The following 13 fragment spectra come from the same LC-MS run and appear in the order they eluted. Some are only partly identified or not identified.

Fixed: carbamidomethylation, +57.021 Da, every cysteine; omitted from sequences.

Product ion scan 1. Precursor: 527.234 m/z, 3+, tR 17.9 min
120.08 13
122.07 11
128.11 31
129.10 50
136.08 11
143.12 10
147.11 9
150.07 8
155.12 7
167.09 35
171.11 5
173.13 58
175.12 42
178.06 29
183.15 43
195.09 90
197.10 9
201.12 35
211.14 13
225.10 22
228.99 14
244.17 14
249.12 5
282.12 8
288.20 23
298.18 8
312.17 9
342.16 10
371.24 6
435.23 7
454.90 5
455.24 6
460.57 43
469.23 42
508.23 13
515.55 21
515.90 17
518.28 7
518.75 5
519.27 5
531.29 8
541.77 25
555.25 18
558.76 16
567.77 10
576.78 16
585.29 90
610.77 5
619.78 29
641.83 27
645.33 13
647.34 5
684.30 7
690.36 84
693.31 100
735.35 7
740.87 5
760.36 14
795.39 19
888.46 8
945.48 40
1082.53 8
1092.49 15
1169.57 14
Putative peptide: GHFEGDGQEYRER
Confidence: 0.95
Neutral mass: 1578.680 Da
Order not fixed by the main ion series: G5-D6, G7-E9, Y10-E12
Assigned peaks: 120.08 = imm F, 136.08 = imm Y, 167.09 = a2, 175.12 = y1, 195.09 = b2, 312.17 = y4^2+, 342.16 = b3, 469.23 = y7^2+, 508.23 = y12^3+, 555.25 = y9^2+, 610.77 = y10-H2O^2+, 619.78 = y10^2+, 684.30 = y11-H2O^2+, 693.31 = y11^2+

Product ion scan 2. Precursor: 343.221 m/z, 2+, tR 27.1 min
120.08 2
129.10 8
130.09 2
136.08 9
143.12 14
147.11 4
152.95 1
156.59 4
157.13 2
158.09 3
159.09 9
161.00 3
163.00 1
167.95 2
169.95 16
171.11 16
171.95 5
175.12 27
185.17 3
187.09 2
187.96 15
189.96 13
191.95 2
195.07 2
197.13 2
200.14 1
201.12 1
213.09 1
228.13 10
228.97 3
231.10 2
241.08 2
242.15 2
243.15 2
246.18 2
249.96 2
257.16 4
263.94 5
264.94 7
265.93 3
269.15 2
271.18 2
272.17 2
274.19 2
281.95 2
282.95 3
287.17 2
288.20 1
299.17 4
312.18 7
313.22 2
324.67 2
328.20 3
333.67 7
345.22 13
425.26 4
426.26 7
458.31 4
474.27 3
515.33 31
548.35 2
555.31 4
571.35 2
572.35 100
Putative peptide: not identified
Neutral mass: 684.427 Da

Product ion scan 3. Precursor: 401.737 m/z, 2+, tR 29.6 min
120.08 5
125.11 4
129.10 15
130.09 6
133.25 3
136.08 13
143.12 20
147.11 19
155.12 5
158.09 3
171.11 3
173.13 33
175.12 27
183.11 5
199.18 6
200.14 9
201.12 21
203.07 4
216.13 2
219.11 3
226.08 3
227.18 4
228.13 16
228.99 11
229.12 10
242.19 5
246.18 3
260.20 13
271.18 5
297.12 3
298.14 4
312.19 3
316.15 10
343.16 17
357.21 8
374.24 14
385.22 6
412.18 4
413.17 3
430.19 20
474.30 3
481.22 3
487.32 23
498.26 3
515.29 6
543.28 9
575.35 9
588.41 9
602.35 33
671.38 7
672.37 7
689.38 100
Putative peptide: LSDLNLK
Confidence: 0.95
Neutral mass: 801.459 Da
Order not fixed by the main ion series: none
Assigned peaks: 129.10 = y1-H2O, 130.09 = y1-NH3, 147.11 = y1, 173.13 = a2, 183.11 = b2-H2O, 200.14 = int LN-CO, 201.12 = b2, 203.07 = int SD, 228.13 = int LN, 229.12 = int DL, 242.19 = y2-H2O, 260.20 = y2, 298.14 = b3-H2O, 316.15 = b3, 343.16 = int DLN, 357.21 = y3-NH3, 374.24 = y3, 430.19 = int SDLN, 487.32 = y4, 515.29 = a5, 543.28 = b5, 602.35 = y5, 671.38 = y6-H2O, 689.38 = y6

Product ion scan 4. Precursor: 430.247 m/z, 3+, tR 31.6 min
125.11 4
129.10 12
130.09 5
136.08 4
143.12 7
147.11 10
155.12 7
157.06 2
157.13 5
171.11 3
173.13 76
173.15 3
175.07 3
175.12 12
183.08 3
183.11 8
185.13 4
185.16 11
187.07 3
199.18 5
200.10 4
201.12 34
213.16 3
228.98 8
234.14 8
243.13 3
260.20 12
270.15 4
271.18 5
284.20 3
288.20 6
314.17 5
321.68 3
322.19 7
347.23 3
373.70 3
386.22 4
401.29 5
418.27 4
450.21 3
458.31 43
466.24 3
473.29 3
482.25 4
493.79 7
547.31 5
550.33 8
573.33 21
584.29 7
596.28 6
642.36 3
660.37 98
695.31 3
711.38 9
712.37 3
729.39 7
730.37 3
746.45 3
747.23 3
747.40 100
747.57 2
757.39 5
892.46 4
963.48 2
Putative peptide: VIIATGHYSLSK
Confidence: 0.70
Neutral mass: 1287.719 Da
Assigned peaks: 129.10 = y1-H2O, 130.09 = y1-NH3, 136.08 = imm Y, 147.11 = y1, 185.16 = a2, 213.16 = b2, 234.14 = y2, 347.23 = y3, 482.25 = y9^2+, 892.46 = y8, 963.48 = y9

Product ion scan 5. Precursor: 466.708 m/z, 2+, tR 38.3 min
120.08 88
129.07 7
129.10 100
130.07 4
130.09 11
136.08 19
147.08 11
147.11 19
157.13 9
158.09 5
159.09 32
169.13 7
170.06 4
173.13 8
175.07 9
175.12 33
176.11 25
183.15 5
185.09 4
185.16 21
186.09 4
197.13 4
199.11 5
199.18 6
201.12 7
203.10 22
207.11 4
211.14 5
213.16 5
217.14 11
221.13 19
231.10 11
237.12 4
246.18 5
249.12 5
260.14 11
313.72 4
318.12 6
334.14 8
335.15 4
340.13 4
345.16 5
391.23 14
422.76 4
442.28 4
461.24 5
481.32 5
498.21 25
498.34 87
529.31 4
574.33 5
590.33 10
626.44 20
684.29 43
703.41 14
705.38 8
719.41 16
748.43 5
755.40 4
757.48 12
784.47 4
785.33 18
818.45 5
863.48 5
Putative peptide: unknown
Neutral mass: 931.401 Da

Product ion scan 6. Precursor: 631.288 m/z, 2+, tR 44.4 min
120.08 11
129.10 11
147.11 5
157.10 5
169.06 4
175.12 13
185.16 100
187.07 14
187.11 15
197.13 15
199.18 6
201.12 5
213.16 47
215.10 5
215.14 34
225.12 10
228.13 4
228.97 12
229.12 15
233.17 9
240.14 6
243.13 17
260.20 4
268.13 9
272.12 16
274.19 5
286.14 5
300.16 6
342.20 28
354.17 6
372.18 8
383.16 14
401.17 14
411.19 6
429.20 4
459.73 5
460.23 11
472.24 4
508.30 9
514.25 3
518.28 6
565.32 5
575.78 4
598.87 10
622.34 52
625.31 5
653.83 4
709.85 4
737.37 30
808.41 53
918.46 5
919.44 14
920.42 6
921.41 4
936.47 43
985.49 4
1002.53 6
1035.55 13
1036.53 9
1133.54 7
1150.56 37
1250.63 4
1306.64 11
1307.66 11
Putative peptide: no reliable match
Neutral mass: 1260.561 Da

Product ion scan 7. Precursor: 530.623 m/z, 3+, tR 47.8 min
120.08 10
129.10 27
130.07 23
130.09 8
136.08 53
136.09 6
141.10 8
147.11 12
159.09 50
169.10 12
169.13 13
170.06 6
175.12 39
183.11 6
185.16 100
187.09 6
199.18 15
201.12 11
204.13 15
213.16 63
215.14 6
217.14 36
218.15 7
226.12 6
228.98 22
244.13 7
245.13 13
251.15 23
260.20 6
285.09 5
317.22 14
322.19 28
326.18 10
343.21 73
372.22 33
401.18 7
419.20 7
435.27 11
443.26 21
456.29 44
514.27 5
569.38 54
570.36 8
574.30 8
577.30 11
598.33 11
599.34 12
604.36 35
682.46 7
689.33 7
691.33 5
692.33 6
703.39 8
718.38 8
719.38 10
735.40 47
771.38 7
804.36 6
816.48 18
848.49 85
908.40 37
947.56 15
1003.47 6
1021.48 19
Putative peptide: YGDKIDTDIIIPAR
Confidence: 0.98
Neutral mass: 1588.847 Da
Order not fixed by the main ion series: Y1-I5, T7-D8, P12-A13
Assigned peaks: 136.08 = imm Y, 175.12 = y1, 326.18 = y3-NH3, 343.21 = y3, 456.29 = y4, 569.38 = y5, 577.30 = b5, 682.46 = y6, 692.33 = b6, 908.40 = b8, 1003.47 = b9-H2O, 1021.48 = b9

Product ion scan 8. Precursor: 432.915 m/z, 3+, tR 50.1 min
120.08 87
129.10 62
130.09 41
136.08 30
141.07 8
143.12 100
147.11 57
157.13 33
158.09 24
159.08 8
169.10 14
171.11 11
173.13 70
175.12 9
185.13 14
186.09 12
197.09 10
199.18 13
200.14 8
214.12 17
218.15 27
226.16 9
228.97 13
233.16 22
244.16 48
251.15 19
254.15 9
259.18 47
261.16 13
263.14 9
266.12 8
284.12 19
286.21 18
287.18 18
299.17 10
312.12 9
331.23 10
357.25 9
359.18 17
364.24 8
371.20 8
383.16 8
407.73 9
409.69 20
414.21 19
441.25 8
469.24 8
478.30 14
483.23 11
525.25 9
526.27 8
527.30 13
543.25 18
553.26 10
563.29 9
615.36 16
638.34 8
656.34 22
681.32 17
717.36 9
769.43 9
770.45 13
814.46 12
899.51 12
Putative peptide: unassigned
Neutral mass: 1295.723 Da

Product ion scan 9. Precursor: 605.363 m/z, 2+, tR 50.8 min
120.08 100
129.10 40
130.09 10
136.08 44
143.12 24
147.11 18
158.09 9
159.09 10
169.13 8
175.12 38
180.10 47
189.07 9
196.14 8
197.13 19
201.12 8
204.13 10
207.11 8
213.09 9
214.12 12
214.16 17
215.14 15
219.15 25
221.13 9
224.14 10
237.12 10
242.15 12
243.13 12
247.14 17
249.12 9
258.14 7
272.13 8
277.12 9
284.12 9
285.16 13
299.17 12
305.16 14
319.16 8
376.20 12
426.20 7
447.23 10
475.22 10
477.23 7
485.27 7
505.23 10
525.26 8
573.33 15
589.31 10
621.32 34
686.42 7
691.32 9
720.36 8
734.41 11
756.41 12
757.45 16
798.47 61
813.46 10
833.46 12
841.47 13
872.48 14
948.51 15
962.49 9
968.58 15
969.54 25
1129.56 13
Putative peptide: QLGIPNDVIIK
Confidence: 0.65
Neutral mass: 1208.711 Da
Assigned peaks: 129.10 = y1-H2O, 130.09 = y1-NH3, 147.11 = y1, 214.16 = a2, 224.14 = b2-H2O, 242.15 = b2, 299.17 = b3, 720.36 = b7-H2O, 798.47 = y7, 968.58 = y9

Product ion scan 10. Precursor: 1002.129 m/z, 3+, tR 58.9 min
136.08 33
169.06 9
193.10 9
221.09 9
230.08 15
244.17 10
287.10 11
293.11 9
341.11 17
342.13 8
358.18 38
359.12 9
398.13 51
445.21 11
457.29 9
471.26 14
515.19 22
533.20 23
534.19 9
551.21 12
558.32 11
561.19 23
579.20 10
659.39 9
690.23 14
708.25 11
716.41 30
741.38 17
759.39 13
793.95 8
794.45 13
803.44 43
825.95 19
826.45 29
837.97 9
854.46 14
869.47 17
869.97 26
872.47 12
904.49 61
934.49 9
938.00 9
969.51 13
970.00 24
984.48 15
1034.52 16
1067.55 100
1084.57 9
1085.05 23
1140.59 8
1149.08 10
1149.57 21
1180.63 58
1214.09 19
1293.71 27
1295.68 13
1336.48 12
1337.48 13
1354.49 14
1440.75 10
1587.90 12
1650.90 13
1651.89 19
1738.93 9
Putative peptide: not identified
Neutral mass: 3003.365 Da

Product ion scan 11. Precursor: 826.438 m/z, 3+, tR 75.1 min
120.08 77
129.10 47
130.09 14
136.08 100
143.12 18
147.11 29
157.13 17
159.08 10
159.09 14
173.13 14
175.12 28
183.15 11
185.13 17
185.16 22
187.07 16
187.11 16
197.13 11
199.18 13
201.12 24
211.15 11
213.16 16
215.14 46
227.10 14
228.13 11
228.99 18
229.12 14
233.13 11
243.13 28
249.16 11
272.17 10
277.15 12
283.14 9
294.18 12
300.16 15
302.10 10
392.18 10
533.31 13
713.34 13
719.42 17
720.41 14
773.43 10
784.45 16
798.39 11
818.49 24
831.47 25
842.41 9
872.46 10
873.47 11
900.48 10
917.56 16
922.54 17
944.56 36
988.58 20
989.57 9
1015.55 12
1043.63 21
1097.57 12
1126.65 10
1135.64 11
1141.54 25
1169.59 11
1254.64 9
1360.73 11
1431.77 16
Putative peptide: IEGEDLYLIATAEHPIAALYFK
Confidence: 0.90
Neutral mass: 2476.292 Da
Order not fixed by the main ion series: I1-E2, E4-I9, T11-H14, P15-Y20
Assigned peaks: 120.08 = imm F, 129.10 = y1-H2O, 130.09 = y1-NH3, 136.08 = imm Y, 147.11 = y1, 215.14 = a2, 243.13 = b2, 277.15 = y2-NH3, 294.18 = y2, 300.16 = b3, 302.10 = int GED, 392.18 = int DLY, 922.54 = y8, 1360.73 = y12, 1431.77 = y13

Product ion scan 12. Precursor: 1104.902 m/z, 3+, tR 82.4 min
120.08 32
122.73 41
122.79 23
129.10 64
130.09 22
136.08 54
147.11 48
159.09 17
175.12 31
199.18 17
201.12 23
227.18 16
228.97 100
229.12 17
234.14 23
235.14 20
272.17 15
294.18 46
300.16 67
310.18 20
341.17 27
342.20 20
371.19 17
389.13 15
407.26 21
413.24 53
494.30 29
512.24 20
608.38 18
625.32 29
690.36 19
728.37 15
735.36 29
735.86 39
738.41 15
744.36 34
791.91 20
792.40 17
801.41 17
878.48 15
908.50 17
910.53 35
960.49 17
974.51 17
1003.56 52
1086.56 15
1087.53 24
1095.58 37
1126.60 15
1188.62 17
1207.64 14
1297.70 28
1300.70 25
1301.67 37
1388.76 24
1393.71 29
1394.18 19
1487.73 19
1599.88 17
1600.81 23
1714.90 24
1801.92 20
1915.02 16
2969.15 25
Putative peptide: unidentified
Neutral mass: 3311.684 Da

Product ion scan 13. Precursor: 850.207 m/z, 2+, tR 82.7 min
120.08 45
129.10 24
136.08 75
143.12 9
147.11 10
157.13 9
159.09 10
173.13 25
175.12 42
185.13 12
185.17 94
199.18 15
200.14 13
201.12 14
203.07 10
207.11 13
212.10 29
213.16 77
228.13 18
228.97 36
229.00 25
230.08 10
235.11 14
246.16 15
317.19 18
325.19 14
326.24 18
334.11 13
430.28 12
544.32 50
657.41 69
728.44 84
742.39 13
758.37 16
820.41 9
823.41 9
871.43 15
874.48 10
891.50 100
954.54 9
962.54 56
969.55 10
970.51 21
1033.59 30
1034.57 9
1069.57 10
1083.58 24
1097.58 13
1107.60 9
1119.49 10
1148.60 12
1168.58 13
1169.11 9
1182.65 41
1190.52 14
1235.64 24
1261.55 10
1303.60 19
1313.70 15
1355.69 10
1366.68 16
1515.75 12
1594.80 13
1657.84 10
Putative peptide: no confident match
Neutral mass: 1698.399 Da

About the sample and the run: The proteins had been digested by trypsin. For these measurements the instrument was Orbitrap Exploris 480 and fragmentation was done by HCD.